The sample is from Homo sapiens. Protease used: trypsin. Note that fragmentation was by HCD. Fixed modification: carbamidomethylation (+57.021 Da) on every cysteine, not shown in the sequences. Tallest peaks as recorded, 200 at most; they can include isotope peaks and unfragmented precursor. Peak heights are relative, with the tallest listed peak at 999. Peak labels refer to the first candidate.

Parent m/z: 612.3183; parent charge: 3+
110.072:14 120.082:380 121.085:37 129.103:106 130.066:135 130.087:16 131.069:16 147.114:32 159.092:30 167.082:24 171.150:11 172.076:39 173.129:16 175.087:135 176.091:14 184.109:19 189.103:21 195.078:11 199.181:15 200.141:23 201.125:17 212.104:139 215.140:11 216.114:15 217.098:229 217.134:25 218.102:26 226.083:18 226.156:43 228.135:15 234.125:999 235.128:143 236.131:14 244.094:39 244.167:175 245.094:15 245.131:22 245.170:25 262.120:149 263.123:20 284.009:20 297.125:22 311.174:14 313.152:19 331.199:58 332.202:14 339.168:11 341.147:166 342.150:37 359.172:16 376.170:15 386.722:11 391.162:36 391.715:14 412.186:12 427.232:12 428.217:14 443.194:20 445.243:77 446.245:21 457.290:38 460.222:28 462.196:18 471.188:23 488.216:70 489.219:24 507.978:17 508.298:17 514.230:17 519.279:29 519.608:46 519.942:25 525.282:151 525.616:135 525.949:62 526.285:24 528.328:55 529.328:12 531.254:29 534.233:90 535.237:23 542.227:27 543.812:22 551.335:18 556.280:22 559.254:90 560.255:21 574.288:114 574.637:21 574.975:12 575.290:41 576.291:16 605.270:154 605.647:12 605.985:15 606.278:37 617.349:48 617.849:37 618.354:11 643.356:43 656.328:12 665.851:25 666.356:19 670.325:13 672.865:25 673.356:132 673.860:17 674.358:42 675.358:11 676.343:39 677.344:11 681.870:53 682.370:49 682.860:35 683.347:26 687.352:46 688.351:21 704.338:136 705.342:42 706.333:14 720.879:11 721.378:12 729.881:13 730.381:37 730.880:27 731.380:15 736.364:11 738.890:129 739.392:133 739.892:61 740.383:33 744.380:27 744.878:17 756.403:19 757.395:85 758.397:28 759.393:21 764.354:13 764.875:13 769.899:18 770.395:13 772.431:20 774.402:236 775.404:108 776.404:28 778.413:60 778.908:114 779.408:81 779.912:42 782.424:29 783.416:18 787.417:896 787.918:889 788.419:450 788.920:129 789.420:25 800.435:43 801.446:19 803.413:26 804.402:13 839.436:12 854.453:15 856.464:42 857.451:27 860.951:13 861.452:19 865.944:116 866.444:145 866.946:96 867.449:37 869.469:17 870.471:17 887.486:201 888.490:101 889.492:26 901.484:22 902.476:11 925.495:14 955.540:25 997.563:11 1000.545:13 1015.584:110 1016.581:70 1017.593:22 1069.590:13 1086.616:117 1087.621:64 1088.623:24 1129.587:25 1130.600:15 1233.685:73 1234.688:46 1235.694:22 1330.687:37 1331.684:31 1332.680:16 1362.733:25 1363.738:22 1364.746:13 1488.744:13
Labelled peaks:
147.114  y(1)
244.167  y(2)
331.199  y(3)
445.243  y(4)
574.288  y(5)
673.356  y(6)
774.402  y(7)
887.486  y(8)
1015.584  y(9)
508.298  y(9)(2+)
1086.616  y(10)
543.812  y(10)(2+)
1233.685  y(11)
617.349  y(11)(2+)
1362.733  y(12)
681.870  y(12)(2+)
738.890  y(13)(2+)
787.417  y(14)(2+)
525.282  y(14)(3+)
860.951  y(15)(2+)
262.120  b(2)
359.172  b(3)
129.103  y(1)-18
130.087  y(1)-17
226.156  y(2)-18
427.232  y(4)-18
428.217  y(4)-17
556.280  y(5)-18
656.328  y(6)-17
869.469  y(8)-18
997.563  y(9)-18
1069.590  y(10)-17
672.865  y(12)-18(2+)
729.881  y(13)-18(2+)
730.381  y(13)-17(2+)
778.413  y(14)-18(2+)
778.908  y(14)-17(2+)
245.094  b(2)-17
234.125  a(2)
173.129  int. TV-28
184.109  int. PN-28
200.141  int. AK
201.125  int. TV
212.104  int. PN
215.140  int. LT
217.134  int. FP-28
226.083  int. NE-18
244.094  int. NE
245.131  int. FP
341.147  int. PNE
391.162  int. NEF
488.216  int. FPNE
559.254  int. PNEFA
687.352  int. PNEFAK
120.082  immonium F
121.085  immonium F M+1
235.128  a(2) M+1
236.131  a(2) M+2
245.170  y(2) M+1
263.123  b(2) M+1
332.202  y(3) M+1
342.150  int. PNE M+1
446.245  y(4) M+1
489.219  int. FPNE M+1
525.616  y(14)(3+) M+1
525.949  y(14)(3+) M+2
526.285  y(14)(3+) M+3
560.255  int. PNEFA M+1
575.290  y(5) M+1
576.291  y(5) M+2
617.849  y(11)(2+) M+1
618.354  y(11)(2+) M+2
674.358  y(6) M+1
675.358  y(6) M+2
682.370  y(12)(2+) M+1
688.351  int. PNEFAK M+1
730.880  y(13)-17(2+) M+1
731.380  y(13)-17(2+) M+2
739.392  y(13)(2+) M+1
739.892  y(13)(2+) M+2
775.404  y(7) M+1
776.404  y(7) M+2
779.408  y(14)-17(2+) M+1
779.912  y(14)-17(2+) M+2
787.918  y(14)(2+) M+1
788.419  y(14)(2+) M+2
788.920  y(14)(2+) M+3
861.452  y(15)(2+) M+1
870.471  y(8)-18 M+1
888.490  y(8) M+1
889.492  y(8) M+2
1016.581  y(9) M+1
1087.621  y(10) M+1
1088.623  y(10) M+2
1234.688  y(11) M+1
1235.694  y(11) M+2
1363.738  y(12) M+1
1364.746  y(12) M+2
Best match: NFPNEFAKLTVENSPK (confidence 99%)
Chemical formula: C83H127N21O26
Precursor error: +3.8 ppm
Bonds covered: 15 of 15
Source protein: Density-regulated protein (DENR, O43583)
Taxon: Homo sapiens
Neutral mass: 1833.933 Da